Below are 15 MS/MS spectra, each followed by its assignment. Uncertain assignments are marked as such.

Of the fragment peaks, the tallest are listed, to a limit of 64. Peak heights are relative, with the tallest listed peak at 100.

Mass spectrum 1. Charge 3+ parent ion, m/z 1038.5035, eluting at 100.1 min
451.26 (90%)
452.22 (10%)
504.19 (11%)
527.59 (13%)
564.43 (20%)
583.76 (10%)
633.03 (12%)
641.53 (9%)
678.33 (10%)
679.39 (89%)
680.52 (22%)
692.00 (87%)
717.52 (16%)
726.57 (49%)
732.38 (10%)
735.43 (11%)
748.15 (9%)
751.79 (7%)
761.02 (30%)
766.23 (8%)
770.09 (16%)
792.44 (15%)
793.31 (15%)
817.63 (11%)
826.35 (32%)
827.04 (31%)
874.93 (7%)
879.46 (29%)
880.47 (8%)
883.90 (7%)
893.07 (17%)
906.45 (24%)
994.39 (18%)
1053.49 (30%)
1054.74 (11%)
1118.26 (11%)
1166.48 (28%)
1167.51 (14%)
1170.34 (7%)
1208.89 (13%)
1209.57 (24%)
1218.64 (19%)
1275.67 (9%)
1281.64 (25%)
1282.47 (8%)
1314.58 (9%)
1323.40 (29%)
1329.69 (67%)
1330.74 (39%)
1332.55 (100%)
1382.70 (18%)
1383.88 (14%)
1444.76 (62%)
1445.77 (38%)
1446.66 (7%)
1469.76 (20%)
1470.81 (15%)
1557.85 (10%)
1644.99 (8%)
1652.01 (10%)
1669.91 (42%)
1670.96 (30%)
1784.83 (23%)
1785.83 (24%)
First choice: [+304.2071]-AQSSDLM[+15.9949]LDTSSLDPDC[+47.9847]SSIDIK[+304.2071] (0.35)
Assigned peaks:
ion	m/z
y1	451.26
y2	564.43
y3	679.39
y4	792.44
y5	879.46
y9	1329.69
y10	1444.76
y11	1557.85
y19^2+	1218.64
b2	504.19
b4	678.33
b6	906.45
b7	1053.49
b8	1166.48
b8^2+	583.76
b9	1281.64
b9^2+	641.53
b10	1382.70
b10^2+	692.00
b11	1469.76
b11^2+	735.43
b13	1669.91
b14	1784.83
b14^2+	893.07
b18^2+	1118.26
b21^2+	1275.67
b22^2+	1332.55
b11-H2O^2+	726.57
b12-H2O^2+	770.09
b13-H2O^2+	826.35
b14-H2O^2+	883.90
y1 isotope	452.22
y3 isotope	680.52
y5 isotope	880.47
b8 isotope	1167.51
b9 isotope	1282.47
y9 isotope	1330.74
b10 isotope	1383.88
y10 isotope	1445.77
b11 isotope	1470.81
b13 isotope	1670.96
b14 isotope	1785.83

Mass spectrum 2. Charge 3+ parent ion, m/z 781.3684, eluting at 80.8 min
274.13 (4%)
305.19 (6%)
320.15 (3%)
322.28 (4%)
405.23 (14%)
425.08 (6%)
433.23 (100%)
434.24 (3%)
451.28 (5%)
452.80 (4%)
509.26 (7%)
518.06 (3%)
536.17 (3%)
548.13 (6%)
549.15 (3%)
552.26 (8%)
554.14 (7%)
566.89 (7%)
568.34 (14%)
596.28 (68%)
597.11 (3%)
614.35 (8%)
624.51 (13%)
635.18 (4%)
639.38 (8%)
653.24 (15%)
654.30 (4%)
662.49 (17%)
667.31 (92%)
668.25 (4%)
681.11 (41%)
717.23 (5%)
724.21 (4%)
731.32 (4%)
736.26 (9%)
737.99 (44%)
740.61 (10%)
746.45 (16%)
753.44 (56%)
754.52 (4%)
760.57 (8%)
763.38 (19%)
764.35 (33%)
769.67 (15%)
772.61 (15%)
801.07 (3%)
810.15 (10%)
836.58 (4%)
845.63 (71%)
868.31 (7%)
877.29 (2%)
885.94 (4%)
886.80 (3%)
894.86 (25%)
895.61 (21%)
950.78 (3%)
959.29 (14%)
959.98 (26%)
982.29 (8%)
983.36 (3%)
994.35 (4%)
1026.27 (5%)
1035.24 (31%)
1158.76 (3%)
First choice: [+304.2071]-HPHDIIDDINSGAVEC[+47.9847]PAS (0.40)
Assigned peaks:
ion	m/z
y3	274.13
y4	425.08
y5	554.14
y6	653.24
y7	724.21
y9	868.31
y10	982.29
b5^2+	452.80
b6^2+	509.26
b7^2+	566.89
b8^2+	624.51
b9^2+	681.11
b10^2+	737.99
b12^2+	810.15
b13^2+	845.63
b14^2+	894.86
b15^2+	959.98
b16^2+	1035.24
b18^3+	746.45
y5-H2O	536.17
y6-H2O	635.18
b11-H2O^2+	772.61
y8-H2O or a4	763.38
y6 isotope	654.30
y10 isotope	983.36

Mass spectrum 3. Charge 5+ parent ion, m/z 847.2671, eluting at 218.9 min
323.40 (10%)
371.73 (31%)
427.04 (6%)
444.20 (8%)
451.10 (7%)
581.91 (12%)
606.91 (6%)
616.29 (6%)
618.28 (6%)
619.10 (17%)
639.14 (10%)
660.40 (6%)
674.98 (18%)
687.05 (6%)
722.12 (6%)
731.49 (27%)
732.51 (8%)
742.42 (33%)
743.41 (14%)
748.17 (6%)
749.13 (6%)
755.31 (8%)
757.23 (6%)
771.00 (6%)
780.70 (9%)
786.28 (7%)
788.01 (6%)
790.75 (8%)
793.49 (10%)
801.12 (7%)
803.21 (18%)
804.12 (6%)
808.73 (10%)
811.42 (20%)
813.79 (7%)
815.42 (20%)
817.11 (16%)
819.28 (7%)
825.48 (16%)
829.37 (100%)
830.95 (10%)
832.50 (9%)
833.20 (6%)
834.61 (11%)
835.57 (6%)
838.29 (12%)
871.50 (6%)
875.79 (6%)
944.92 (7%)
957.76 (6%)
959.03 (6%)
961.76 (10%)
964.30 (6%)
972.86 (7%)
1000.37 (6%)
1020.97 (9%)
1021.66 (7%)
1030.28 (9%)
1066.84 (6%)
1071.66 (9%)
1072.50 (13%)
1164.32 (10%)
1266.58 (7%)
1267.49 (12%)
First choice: [TMTpro]-VVLAEAAGM[Oxidation]DALPSSAFLLSNLLDAVVATAEEPPPK[TMTpro] isolated at M+1 (0.90)
Monoisotopic mass: 4230.2995 Da
Cleavages seen: 8 of 35
Protein: E3 ubiquitin-protein ligase TRIM71 (Trim71, Q1PSW8)
Assigned peaks:
ion	m/z
y3^2+	323.40
y4	742.42
y4^2+	371.73
y5	871.50
y7	1071.66
b3	616.29
b9^2+	581.91
b11^2+	674.98
b12^2+	731.49
y4 isotope	743.41

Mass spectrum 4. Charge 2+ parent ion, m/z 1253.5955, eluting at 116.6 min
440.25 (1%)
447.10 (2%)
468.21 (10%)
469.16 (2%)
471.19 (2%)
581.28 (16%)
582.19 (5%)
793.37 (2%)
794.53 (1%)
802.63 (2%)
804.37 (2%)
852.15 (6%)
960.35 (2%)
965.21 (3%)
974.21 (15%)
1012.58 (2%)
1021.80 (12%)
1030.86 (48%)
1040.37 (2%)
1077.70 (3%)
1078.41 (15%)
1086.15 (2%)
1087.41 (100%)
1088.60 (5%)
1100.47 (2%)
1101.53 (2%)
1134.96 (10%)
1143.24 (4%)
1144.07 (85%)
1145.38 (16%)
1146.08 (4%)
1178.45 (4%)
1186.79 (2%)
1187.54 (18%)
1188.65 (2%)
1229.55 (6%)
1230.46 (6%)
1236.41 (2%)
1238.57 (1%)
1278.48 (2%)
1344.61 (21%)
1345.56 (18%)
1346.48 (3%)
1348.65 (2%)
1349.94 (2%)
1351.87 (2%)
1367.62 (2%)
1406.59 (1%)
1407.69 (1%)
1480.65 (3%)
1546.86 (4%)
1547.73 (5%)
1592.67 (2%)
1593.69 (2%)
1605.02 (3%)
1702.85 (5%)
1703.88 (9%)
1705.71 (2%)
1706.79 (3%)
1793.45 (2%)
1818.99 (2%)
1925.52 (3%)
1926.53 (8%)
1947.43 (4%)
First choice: [TMTpro]-YLPDGSYEDW[Oxidation]GVDELIISD (0.75)
Assigned peaks:
ion	m/z
y7	804.37
y9	960.35
b1	468.21
b2	581.28
b4	793.37
b7	1100.47
b8	1229.55
b9	1344.61
b10	1546.86
b12	1702.85
a1	440.25
b1 isotope	469.16
b2 isotope	582.19
b9 isotope	1345.56

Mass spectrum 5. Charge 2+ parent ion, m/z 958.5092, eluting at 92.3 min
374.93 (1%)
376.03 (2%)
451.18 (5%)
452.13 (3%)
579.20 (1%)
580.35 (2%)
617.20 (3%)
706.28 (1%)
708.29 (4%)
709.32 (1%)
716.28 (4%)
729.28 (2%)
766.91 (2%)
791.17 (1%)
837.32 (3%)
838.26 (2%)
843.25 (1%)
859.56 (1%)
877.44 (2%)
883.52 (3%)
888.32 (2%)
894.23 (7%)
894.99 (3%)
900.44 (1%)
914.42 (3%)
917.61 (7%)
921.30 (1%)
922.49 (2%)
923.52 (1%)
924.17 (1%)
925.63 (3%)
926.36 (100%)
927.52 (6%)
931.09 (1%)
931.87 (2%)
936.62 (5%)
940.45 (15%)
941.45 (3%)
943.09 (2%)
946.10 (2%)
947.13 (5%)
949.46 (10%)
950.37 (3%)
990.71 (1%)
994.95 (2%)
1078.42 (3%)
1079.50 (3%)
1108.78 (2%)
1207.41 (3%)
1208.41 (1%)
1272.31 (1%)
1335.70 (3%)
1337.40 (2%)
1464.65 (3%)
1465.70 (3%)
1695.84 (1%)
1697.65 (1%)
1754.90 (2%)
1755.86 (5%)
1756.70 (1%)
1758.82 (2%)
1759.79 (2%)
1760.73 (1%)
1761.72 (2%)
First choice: [TMTpro]-M[Oxidation]EQQ[Deamidated]QLEEQK[TMTpro] (0.75) / [TMTpro]-M[Oxidation]EQQQLEEQK[TMTpro] isolated at M+1 (0.10)
Deamidation and a 13C precursor both add about 1 Da.
Protein: Lymphocyte-specific helicase (Hells, Q60848)
Assigned peaks (best match):
ion	m/z
y1	451.18
y3	708.29
y4	837.32
y6	1078.42
y7	1207.41
y8	1335.70
y9	1464.65
b1	452.13
b6	1079.50
b8	1337.40
prec-H2O^2+	949.46

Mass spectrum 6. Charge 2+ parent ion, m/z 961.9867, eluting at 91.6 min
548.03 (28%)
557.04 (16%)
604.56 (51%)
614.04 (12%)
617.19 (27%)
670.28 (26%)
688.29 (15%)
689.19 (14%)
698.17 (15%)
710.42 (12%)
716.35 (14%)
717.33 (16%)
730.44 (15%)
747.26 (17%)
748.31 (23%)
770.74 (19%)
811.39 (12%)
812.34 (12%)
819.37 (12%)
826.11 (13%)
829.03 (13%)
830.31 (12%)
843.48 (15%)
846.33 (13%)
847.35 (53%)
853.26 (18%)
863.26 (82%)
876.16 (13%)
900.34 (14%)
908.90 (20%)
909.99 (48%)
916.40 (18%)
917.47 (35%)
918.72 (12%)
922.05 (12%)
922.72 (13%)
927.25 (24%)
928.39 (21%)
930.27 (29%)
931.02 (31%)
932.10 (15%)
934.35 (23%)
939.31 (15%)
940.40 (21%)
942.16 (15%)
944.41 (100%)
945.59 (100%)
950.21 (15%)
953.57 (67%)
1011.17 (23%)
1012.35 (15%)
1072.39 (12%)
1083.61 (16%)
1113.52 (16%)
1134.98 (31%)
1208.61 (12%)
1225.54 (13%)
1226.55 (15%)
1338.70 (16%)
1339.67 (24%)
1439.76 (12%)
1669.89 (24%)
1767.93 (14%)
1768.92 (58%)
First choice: [TMTpro]-EFETAETLLNSEVH (0.30)
Assigned peaks:
ion	m/z
y6	698.17
y10^2+	557.04
b3	710.42
b8	1225.54
b9	1338.70
b13	1767.93
b4 or y7	811.39

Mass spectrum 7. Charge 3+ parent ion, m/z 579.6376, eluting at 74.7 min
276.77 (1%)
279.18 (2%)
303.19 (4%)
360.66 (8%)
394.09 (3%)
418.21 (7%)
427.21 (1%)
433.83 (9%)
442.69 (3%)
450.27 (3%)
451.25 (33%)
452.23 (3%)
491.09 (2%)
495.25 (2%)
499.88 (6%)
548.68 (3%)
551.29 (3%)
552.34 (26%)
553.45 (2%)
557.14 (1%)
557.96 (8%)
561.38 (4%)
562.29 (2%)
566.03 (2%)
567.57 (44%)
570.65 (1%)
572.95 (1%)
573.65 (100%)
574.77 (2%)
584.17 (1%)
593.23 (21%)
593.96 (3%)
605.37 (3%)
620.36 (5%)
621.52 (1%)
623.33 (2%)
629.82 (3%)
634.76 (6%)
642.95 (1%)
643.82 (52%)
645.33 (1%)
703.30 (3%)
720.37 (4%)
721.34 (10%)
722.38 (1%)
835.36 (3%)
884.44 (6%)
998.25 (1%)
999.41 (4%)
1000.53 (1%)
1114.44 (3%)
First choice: [TMTpro]-EWTYDDATK[TMTpro] (0.99)
Monoisotopic mass: 1735.8914 Da
Cleavages seen: 7 of 8
Protein: Immunoglobulin G-binding protein G (spg, P06654)
Assigned peaks:
ion	m/z
y1	451.25
y2	552.34
y3	623.33
b2	620.36
b3	721.34
b4	884.44
b4^2+	442.69
b5	999.41
b6	1114.44
b7^2+	593.23
b8^2+	643.82
y3-H2O	605.37
y4-H2O	720.37
y4-H2O^2+	360.66
y5-H2O	835.36
y5-H2O^2+	418.21
b3-H2O	703.30
b4-H2O^2+	433.83
b6-H2O^2+	548.68
b8-H2O^2+	634.76
prec-H2O^3+	573.65
y1 isotope	452.23
y2 isotope	553.45
b2 isotope	621.52
b3 isotope	722.38
b5 isotope	1000.53

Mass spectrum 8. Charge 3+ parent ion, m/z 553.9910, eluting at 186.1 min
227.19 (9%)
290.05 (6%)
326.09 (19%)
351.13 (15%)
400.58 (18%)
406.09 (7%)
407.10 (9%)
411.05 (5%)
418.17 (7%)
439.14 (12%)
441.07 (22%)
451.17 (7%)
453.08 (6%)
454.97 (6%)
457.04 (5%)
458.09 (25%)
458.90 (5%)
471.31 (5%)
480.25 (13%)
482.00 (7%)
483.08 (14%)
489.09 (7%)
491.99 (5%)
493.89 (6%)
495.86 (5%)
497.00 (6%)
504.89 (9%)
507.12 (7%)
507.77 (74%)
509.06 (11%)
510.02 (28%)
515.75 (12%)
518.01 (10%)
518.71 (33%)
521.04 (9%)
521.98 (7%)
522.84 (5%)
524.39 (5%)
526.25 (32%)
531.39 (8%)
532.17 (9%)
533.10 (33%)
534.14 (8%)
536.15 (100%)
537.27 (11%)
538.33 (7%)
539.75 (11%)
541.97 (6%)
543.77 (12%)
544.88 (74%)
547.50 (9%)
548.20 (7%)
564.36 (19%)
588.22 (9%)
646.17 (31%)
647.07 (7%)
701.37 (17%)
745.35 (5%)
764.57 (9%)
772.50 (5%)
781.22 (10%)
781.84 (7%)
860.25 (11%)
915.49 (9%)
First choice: [TMTpro]-LVAIVDVIDQ[Deamidated]NR (0.45) / [TMTpro]-LVAIVDVIDQN[Deamidated]R (0.40)
The site of the modification is ambiguous.
Assigned peaks (best match):
ion	m/z
y4	533.10
y5	646.17
y6	745.35
y7	860.25
y8^2+	480.25
b3	588.22
b4	701.37
b6	915.49
b6^2+	458.09
b7^2+	507.77
b8^2+	564.36
y4 isotope	534.14
y5 isotope	647.07

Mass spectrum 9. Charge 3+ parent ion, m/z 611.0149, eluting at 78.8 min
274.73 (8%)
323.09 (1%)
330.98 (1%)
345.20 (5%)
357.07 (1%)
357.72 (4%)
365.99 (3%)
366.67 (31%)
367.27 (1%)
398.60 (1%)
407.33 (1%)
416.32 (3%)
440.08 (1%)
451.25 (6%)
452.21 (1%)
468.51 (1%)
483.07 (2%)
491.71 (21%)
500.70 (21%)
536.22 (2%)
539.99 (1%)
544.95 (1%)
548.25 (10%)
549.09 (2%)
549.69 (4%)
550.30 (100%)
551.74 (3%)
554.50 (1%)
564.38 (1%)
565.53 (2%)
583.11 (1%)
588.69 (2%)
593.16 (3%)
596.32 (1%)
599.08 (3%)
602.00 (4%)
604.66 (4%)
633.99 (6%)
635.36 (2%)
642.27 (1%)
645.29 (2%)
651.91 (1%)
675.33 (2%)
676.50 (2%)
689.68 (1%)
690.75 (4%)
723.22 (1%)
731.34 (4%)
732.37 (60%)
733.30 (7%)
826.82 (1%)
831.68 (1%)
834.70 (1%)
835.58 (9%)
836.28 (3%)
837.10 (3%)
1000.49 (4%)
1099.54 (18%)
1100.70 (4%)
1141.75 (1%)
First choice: [TMTpro]-M[Oxidation]NTFSVVPSPK[TMTpro] (0.99)
Monoisotopic mass: 1830.0207 Da
Cleavages seen: 4 of 10
Assigned peaks:
ion	m/z
y1	451.25
y2^2+	274.73
y4	732.37
y4^2+	366.67
y5^2+	416.32
b6	1000.49
b6^2+	500.70
b7	1099.54
b7^2+	550.30
b6-H2O^2+	491.71
y2 or b2-H2O	548.25
y4 isotope	733.30
b7 isotope	1100.70

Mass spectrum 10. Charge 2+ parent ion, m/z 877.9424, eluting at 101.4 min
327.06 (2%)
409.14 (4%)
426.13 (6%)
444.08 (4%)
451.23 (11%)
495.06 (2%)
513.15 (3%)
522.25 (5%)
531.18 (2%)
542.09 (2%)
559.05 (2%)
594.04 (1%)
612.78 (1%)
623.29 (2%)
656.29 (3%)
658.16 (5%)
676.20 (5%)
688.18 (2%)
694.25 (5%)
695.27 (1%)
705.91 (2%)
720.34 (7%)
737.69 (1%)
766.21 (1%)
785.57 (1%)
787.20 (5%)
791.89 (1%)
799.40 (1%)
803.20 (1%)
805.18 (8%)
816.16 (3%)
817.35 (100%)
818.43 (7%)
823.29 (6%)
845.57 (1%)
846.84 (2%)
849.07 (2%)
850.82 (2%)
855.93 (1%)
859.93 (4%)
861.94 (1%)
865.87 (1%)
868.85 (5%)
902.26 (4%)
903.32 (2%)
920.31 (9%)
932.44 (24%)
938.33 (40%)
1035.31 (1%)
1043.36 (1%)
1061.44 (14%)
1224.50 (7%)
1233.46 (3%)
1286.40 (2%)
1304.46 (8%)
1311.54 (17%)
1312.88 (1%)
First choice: GDATVSYEDPPTAK[TMTpro] (0.99)
Monoisotopic mass: 1753.8695 Da
Cleavages seen: 10 of 13
Protein: RNA-binding protein EWS (Ewsr1, Q61545)
Assigned peaks:
ion	m/z
y1	451.23
y2	522.25
y3	623.29
y4	720.34
y5	817.35
y6	932.44
y7	1061.44
y8	1224.50
y9	1311.54
y9^2+	656.29
y10^2+	705.91
b5	444.08
b7	694.25
b8	823.29
b9	938.33
b10	1035.31
b12	1233.46
b13	1304.46
b5-H2O	426.13
b6-H2O	513.15
b7-H2O	676.20
b8-H2O	805.18
b9-H2O	920.31
prec-H2O^2+	868.85
b7 isotope	695.27
y5 isotope	818.43

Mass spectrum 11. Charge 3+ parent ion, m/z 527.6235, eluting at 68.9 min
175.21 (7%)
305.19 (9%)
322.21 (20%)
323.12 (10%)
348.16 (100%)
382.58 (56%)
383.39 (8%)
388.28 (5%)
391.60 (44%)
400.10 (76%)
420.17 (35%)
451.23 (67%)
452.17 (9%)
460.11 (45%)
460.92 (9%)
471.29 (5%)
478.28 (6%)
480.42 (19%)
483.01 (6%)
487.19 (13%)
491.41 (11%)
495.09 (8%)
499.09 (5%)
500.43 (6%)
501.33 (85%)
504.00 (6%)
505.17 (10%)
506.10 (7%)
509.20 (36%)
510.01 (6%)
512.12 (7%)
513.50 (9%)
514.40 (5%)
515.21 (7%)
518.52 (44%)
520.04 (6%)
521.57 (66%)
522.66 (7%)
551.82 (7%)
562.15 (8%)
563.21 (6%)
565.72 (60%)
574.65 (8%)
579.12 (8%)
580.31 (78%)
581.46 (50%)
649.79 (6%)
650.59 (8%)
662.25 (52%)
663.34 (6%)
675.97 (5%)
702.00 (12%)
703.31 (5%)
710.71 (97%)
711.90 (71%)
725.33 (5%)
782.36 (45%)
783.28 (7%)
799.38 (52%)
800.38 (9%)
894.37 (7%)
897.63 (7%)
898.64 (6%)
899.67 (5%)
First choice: [TMTpro]-DLEHW[Oxidation]EK[TMTpro] (0.90)
Monoisotopic mass: 1579.8492 Da
Cleavages seen: 5 of 6
Protein: RNA polymerase II-associated protein 3 (Rpap3, Q9D706)
Assigned peaks:
ion	m/z
y1	451.23
y2	580.31
y3	782.36
y4^2+	460.11
b1	420.17
b3	662.25
b4	799.38
b4^2+	400.10
b5^2+	501.33
b6^2+	565.72
b2-H2O	515.21
a2	505.17
prec-H2O^3+	521.57
y1 isotope	452.17
b3 isotope	663.34
y3 isotope	783.28
b4 isotope	800.38

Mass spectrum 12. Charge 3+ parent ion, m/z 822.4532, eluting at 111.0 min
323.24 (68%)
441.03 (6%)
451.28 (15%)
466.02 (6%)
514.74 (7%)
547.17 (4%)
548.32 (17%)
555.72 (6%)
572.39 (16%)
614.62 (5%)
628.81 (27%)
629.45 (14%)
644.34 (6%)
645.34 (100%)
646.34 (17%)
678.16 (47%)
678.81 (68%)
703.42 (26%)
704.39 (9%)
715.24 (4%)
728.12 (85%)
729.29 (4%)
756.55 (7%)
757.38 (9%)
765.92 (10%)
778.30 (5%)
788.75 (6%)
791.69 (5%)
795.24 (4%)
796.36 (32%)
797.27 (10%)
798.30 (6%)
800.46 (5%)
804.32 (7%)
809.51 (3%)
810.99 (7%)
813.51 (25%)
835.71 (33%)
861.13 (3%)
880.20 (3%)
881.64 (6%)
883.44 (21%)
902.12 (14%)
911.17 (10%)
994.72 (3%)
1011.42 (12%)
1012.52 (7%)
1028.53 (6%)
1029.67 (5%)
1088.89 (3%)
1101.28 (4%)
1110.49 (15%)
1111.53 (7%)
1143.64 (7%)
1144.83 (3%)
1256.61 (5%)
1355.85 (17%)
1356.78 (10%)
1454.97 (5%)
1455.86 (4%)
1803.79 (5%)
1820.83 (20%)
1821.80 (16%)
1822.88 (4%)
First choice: [+304.2071]-GLDIPEVDLVVQSC[+47.9847]PPK[+304.2071] (0.40)
Assigned peaks:
ion	m/z
y1	451.28
y2	548.32
y3	645.34
y3^2+	323.24
y4	796.36
y5	883.44
y6	1011.42
y7	1110.49
y7^2+	555.72
b4	703.42
b5	800.46
b7	1028.53
b7^2+	514.74
b8	1143.64
b8^2+	572.39
b9	1256.61
b9^2+	628.81
b10	1355.85
b10^2+	678.81
b11^2+	728.12
b13^2+	835.71
b14	1820.83
b14^2+	911.17
y4-H2O	778.30
b14-H2O^2+	902.12
y3 isotope	646.34
b4 isotope	704.39
y4 isotope	797.27
y6 isotope	1012.52
b7 isotope	1029.67
y7 isotope	1111.53
b8 isotope	1144.83
b10 isotope	1356.78
b14 isotope	1821.80

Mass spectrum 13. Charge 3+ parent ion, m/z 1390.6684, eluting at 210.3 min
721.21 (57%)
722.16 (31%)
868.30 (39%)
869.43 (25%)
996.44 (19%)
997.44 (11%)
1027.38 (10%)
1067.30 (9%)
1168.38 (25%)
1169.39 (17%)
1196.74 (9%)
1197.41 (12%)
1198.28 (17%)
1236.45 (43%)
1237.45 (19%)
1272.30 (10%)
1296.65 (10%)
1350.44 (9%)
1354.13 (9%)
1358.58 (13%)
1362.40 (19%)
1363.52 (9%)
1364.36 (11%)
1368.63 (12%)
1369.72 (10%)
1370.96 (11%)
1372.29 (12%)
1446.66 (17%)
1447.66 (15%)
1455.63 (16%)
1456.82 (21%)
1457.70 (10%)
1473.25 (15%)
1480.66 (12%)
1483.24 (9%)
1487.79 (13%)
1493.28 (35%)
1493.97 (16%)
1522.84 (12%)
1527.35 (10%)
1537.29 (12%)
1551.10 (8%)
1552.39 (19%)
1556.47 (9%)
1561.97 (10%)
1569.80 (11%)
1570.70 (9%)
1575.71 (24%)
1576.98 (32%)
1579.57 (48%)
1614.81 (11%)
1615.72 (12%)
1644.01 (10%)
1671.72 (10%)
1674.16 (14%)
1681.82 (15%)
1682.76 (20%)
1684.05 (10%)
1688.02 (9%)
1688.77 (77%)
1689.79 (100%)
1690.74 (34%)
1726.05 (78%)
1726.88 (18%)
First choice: [+304.2071]-VTEDENDEPIEIPSEDDGTVLLSTVTAQFPGAC[+47.9847]GLR (0.35)
Assigned peaks:
ion	m/z
y7	721.21
y8	868.30
y9	996.44
y10	1067.30
y11	1168.38
y13	1368.63
y14	1455.63
y16	1681.82
y20^2+	1027.38
b8	1236.45
b10	1446.66
b11	1575.71
b12	1688.77
b22^2+	1358.58
b26^2+	1552.39
b12-NH3	1671.72
y7 isotope	722.16
y8 isotope	869.43
y9 isotope	997.44
y11 isotope	1169.39
b8 isotope	1237.45
y13 isotope	1369.72
b10 isotope	1447.66
b12 isotope	1689.79

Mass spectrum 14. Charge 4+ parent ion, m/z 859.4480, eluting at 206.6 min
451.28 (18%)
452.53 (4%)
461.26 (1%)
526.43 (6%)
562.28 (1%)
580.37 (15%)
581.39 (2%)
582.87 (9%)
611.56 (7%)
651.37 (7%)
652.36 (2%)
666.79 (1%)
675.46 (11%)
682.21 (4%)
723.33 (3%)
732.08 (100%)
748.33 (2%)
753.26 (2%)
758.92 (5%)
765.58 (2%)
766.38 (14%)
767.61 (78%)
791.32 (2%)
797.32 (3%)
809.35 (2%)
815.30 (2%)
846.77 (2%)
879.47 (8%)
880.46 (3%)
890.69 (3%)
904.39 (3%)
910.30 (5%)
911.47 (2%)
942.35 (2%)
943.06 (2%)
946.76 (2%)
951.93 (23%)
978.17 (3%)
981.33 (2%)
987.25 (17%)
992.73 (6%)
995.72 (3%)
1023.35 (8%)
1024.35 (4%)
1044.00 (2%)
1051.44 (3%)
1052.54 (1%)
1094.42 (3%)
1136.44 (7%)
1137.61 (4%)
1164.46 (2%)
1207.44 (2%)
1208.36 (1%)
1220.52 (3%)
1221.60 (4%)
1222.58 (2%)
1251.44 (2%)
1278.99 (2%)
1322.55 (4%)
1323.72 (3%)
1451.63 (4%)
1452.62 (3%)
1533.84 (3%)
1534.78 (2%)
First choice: [+304.2071]-GVSENIM[+15.9949]LGQLAPAGTGC[+47.9847]FDLLLDAEK[+304.2071] (0.35)
Assigned peaks:
ion	m/z
y1	451.28
y2	580.37
y3	651.37
y4	766.38
y5	879.47
y8	1220.52
y15^2+	951.93
y16^2+	987.25
y22^2+	1322.55
b2	461.26
b6	904.39
b7	1051.44
b8^2+	582.87
b9	1221.60
b11^2+	732.08
b12	1533.84
b12^2+	767.61
b10^2+ or y9-H2O^2+	675.46
y2 isotope	581.39
y3 isotope	652.36
y5 isotope	880.46
b7 isotope	1052.54
b9 isotope	1222.58
b12 isotope	1534.78

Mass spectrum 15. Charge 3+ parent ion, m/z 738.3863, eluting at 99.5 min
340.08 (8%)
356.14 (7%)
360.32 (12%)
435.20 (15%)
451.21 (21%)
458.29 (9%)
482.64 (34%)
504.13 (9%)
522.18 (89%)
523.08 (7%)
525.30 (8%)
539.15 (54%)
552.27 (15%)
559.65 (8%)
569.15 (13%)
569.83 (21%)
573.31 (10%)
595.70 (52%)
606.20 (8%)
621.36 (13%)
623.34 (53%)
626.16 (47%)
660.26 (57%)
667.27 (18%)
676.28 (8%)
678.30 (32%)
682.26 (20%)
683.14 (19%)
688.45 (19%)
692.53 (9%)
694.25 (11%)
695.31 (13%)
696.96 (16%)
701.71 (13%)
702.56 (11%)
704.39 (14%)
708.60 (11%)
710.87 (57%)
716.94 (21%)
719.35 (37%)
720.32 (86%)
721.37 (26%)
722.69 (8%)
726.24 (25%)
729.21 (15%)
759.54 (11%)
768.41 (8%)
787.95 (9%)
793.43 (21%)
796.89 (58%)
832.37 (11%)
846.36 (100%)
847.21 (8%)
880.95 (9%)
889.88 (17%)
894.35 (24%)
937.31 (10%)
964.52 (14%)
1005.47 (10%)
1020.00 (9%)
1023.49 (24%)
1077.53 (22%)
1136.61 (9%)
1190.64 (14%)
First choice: [TMTpro]-ALQEW[Dioxidation]ILETDGVSLM[Oxidation]R (0.85)
Monoisotopic mass: 2212.1370 Da
Cleavages seen: 10 of 15
Protein: DNA-directed RNA polymerase II subunit RPB1 (Polr2a, P08775)
Assigned peaks:
ion	m/z
y3	435.20
y4	522.18
y5	621.36
y6	678.30
y7	793.43
y8	894.35
y9	1023.49
y10	1136.61
b5	964.52
b6	1077.53
b7	1190.64
b8^2+	660.26
b9^2+	710.87
b10^2+	768.41
b11^2+	796.89
b12^2+	846.36
b13^2+	889.88
b15^2+	1020.00
y10-H2O^2+	559.65
b10-H2O^2+	759.54
b11-H2O^2+	787.95
b13-H2O^2+	880.95
y4 isotope	523.08

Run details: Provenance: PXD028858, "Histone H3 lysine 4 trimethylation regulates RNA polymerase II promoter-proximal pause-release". Sample source (organism): Mus musculus. Sample conditions: strain: E14 embryonic stem cells, DPY30-mAID; material: cells; extract: immunoprecipitate; mixed conditions: vehicle (DMSO) 0 h and auxin 8 h; anti-RNA polymerase II and IgG control pull-downs. Protease for the digest: trypsin. The measurements used Orbitrap Fusion Lumos as the mass spectrometer and CID for fragmentation. Fragment masses are of low resolution, good to about 0.5 m/z.